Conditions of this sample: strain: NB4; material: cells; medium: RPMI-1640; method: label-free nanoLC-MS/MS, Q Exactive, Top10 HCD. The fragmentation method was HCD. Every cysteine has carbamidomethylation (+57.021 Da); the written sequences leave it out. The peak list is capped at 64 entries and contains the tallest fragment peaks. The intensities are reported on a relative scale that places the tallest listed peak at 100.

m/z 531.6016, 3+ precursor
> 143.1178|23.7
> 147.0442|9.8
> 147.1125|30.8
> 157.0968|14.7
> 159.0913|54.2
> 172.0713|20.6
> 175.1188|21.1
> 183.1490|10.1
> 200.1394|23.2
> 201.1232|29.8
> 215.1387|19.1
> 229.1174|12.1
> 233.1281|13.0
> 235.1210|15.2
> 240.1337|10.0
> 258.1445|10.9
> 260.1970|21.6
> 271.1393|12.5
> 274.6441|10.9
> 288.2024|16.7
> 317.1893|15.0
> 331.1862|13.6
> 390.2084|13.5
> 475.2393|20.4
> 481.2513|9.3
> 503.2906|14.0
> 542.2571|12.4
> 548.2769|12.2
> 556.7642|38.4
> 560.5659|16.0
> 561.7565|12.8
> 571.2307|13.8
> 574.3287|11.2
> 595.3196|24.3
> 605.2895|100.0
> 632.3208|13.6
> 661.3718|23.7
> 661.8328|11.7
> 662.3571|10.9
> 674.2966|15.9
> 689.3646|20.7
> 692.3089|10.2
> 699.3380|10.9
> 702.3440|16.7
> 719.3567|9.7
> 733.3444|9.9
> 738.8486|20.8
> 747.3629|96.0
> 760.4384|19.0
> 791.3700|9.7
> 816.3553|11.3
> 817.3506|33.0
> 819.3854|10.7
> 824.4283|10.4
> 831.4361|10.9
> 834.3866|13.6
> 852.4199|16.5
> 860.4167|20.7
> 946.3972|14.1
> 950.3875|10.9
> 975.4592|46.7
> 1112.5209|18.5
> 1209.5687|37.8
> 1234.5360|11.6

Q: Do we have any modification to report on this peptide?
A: No, there is none to report.

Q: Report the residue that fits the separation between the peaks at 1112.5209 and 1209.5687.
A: A residue mass of 97.0528, that of proline (P), matches the observed gap of 97.0478.

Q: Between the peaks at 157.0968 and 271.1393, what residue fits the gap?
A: Delta = 114.0425; match: asparagine (N) (residue mass 114.0429).

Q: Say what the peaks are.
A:
- 147.1125: y1 +K
- 260.1970: y2 +L
- 632.3208: y5 +ENE
- 975.4592: y8 +DID
- 1112.5209: y9 +H
- 556.7642: y9^2
- 1209.5687: y10 +P
- 605.2895: y10^2
- 661.8328: y11^2 +L
- 157.0968: b2 +VG
- 271.1393: b3 +N
- 738.8486: y13-17^2

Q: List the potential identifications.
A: VGNLPHDIDENELK
Match probability: 99%

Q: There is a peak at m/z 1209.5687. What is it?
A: m/z 1209.5687 is assigned as y10, that is, the last 10 residues (PHDIDENELK), charge 1+.